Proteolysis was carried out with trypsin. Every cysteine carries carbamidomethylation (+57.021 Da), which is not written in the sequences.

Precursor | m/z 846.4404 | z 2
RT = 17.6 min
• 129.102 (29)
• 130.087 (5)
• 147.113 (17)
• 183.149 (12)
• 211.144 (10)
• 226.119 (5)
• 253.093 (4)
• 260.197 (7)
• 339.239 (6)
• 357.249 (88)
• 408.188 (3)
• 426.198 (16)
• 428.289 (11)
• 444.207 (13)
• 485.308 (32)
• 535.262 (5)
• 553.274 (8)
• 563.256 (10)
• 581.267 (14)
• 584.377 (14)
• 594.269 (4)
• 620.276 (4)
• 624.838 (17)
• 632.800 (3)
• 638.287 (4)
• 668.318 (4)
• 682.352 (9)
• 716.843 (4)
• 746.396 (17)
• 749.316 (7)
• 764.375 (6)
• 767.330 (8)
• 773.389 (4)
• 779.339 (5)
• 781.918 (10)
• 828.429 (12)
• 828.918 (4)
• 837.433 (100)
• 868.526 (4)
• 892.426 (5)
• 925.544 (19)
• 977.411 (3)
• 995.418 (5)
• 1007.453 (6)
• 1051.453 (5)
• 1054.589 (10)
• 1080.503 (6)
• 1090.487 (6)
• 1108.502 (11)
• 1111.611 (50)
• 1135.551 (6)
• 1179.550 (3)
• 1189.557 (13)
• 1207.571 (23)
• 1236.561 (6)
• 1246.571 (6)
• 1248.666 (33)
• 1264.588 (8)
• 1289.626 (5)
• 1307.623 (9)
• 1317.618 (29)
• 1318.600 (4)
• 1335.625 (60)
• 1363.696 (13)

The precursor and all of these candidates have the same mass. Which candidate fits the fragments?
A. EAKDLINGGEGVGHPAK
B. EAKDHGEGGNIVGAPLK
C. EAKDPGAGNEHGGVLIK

B, that is, EAKDHGEGGNIVGAPLK. Matches among the b and y ions: 9 for A, 29 for B and 11 for C.

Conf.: 99%
Fragment ions: 129.102 = y1-18; 130.087 = y1-17; 147.113 = y1; 183.149 = int. PL-28; 211.144 = int. PL; 226.119 = int. GAP; 253.093 = int. DH; 260.197 = y2; 339.239 = y3-18; 357.249 = y3; 426.198 = b4-18; 428.289 = y4; 444.207 = b4; 485.308 = y5; 553.274 = a5; 563.256 = b5-18; 581.267 = b5; 584.377 = y6; 620.276 = b6-18; 624.838 = y13(2+); 632.800 = b13(2+); 638.287 = b6; 668.318 = b14(2+); 682.352 = y14(2+); 716.843 = b15(2+); 746.396 = y15(2+); 749.316 = b7-18; 764.375 = b16-18(2+); 767.330 = b7; 773.389 = b16(2+); 781.918 = y16(2+); 837.433 = precursor-18(2+); 868.526 = y9; 925.544 = y10; 977.411 = b10-18; 995.418 = b10; 1054.589 = y11; 1080.503 = a11; 1090.487 = b11-18; 1108.502 = b11; 1111.611 = y12; 1189.557 = b12-18; 1207.571 = b12; 1246.571 = b13-18; 1248.666 = y13; 1264.588 = b13; 1317.618 = b14-18; 1318.600 = b14-17; 1335.625 = b14; 1363.696 = y14